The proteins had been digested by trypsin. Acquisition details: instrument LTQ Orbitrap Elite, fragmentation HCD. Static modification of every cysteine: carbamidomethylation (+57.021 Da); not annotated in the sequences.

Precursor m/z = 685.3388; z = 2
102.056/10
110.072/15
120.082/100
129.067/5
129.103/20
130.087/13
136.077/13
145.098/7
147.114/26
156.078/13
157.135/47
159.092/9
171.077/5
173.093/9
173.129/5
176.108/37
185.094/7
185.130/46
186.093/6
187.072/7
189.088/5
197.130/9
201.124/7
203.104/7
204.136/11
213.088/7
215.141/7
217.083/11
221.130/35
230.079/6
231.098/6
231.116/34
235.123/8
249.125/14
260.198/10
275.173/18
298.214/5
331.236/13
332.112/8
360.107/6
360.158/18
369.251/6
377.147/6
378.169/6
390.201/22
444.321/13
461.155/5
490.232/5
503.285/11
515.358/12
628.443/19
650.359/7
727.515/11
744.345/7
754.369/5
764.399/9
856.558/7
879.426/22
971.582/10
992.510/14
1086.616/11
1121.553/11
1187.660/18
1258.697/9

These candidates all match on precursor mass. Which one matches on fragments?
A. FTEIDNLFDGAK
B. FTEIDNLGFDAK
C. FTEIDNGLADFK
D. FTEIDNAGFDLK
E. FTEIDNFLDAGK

E = FTEIDNFLDAGK.

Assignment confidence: 99%
What each peak is: y1 = 147.114 | y2 = 204.136 | y3 = 275.173 | y4 = 390.201 | y5 = 503.285 | y6 = 650.359 | y7 = 764.399 | y8 = 879.426 | y9 = 992.510 | y10 = 1121.553 | b2 = 249.125 | b3 = 378.169 | y1-H2O = 129.103 | y1-NH3 = 130.087 | b2-H2O = 231.116 | b3-H2O = 360.158 | a2 = 221.130 | AG internal = 129.067 | DA internal = 187.072 | TE-CO internal = 203.104 | TE-H2O internal = 213.088 | DN internal = 230.079 | TE internal = 231.098 | DNF internal = 377.147 | IDNF internal = 490.232 | immonium E = 102.056 | immonium F = 120.082